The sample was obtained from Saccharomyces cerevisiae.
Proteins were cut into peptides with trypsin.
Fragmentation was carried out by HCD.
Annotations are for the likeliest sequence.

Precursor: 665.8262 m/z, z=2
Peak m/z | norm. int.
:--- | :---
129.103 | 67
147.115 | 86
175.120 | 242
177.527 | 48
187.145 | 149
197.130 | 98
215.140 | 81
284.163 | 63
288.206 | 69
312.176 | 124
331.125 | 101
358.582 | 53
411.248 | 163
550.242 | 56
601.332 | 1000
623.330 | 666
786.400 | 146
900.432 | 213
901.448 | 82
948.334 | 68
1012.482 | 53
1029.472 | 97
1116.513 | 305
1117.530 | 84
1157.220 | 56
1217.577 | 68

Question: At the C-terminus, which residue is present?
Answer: R, that is, arginine.

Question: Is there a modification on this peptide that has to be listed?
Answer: No modification to report.

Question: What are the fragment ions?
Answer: 175.12 [y1]; 187.15 [a2]; 197.13 [b2-H2O]; 215.14 [b2]; 284.16 [b3-H2O]; 312.18 [y2]; 331.13 [int. SEN]; 411.25 [y3]; 550.24 [y9-NH3++]; 623.33 [y5]; 786.40 [y6]; 900.43 [y7]; 1029.47 [y8]; 1116.51 [y9]; 1217.58 [y10]

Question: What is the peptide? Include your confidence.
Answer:
#1 LTSENYPDVHR (high, 99%)

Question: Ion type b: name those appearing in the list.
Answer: b2.

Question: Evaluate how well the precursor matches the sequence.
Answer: The calculated value is m/z 665.8229, and the resulting error is +4.9 ppm.

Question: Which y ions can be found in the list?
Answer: y1, y2, y3, y5, y6, y7, y8, y9 and y10.

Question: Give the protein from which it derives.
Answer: D-2-hydroxyglutarate--pyruvate transhydrogenase DLD2 (DLD2, P46681), residues 44 to 54.